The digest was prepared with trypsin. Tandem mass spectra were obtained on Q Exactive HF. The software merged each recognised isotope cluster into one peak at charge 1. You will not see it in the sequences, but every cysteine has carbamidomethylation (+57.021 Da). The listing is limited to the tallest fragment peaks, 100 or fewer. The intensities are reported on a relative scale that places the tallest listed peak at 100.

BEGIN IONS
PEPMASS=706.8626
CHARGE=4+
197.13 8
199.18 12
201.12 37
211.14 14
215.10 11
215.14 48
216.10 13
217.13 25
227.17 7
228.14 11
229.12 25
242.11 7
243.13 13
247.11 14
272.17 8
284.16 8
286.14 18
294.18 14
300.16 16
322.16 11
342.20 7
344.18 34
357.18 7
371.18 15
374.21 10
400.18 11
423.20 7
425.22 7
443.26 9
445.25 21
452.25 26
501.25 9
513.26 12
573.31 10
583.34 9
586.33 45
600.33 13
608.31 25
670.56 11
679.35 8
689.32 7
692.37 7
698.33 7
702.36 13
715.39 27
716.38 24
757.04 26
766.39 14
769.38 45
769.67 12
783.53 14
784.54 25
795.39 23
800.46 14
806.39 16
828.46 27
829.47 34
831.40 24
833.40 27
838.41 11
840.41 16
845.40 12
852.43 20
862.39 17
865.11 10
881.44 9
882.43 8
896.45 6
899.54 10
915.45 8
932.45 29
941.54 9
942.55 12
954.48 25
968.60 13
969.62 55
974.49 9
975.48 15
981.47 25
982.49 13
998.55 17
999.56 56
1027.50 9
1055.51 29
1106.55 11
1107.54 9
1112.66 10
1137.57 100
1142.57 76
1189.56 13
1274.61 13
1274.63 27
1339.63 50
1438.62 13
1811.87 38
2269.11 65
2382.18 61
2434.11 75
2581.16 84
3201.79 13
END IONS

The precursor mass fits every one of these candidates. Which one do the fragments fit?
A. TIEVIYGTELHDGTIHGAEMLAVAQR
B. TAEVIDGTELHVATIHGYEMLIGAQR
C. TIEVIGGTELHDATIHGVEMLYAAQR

C = TIEVIGGTELHDATIHGVEMLYAAQR.

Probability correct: 0.99
Annotated peaks:
197.13	b2-H2O
215.14	b2
216.10	internal GGT
228.14	internal IGG
286.14	internal GVE
342.20	internal IEV
344.18	b3
374.21	y3
445.25	y4
608.31	y5
702.36	parent-H2O++++
757.04	y21+++
852.43	y7
954.48	y17-NH3++
981.47	y8
1027.50	y18++
1106.55	y20++
1137.57	y10
1274.63	y11
1811.87	y16
2269.11	y21
2382.18	y22